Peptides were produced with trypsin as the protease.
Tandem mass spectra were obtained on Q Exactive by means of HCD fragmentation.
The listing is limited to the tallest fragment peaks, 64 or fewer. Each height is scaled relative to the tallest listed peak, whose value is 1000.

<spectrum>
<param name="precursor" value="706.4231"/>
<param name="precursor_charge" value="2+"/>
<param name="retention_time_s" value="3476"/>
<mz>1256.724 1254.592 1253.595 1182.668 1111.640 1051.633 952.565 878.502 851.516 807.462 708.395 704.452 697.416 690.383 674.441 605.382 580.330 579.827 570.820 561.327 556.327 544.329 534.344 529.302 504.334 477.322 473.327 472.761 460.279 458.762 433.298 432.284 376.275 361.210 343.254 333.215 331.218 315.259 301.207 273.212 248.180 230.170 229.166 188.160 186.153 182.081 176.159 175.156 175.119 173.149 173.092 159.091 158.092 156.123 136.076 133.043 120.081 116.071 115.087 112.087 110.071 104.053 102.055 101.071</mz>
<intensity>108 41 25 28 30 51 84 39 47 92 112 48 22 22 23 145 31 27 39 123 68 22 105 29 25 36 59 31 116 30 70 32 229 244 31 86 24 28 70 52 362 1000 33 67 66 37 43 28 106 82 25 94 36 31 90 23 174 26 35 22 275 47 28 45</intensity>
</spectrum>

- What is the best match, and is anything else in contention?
  [TMT6plex]-MVTFVAGTK[TMT6plex] 99%

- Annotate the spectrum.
  y_1 376.275; y_2 477.322; y_3 534.344; y_4 605.382; y_5 704.452; y_6 851.516; y_7 952.565; y_8 1051.633; b_1 361.210; b_2 460.279; b_3 561.327; b_4 708.395; b_5 807.462; b_6 878.502; b_4-H2O 690.383; a_1 333.215; a_2 432.284; parent-H2O(2+) 697.416; Imm-M 104.053; Imm-F 120.081; whole tag 230.170

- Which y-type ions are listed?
  y1, y2, y3, y4, y5, y6, y7 and y8.

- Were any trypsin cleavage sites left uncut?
  No.